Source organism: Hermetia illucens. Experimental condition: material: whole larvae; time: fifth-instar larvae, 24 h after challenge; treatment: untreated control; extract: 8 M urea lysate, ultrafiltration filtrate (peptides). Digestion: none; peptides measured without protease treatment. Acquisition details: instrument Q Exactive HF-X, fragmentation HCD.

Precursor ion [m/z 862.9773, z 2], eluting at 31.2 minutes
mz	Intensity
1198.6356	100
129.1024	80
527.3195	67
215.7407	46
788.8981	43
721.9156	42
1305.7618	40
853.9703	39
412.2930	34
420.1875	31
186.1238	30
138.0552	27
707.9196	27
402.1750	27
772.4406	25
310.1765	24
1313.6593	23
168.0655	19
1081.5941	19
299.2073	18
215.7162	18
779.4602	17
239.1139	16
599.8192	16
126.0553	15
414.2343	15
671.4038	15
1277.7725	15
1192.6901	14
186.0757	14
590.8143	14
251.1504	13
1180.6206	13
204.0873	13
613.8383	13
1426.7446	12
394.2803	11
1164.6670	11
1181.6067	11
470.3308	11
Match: LGKIDPANRQVLHTY
How sure: 99%
Next best: -
Mods: none
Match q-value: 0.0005
Peak annotations: 186.1238 = internal-GK | 239.1139 = internal-HT | 251.1504 = internal-LH | 299.2073 = b3 | 394.2803 = b4-H2O | 402.1750 = y3-H2O | 412.2930 = b4 | 414.2343 = internal-GKID | 420.1875 = y3 | 527.3195 = b5 | 590.8143 = y10-H2O^2 | 599.8192 = y10^2 | 721.9156 = b13^2 | 772.4406 = b14^2 | 853.9703 = p-H2O^2 | 1180.6206 = y10-H2O | 1181.6067 = y10-NH3 | 1192.6901 = b11 | 1198.6356 = y10 | 1277.7725 = a12 | 1305.7618 = b12 | 1313.6593 = y11 | 1426.7446 = y12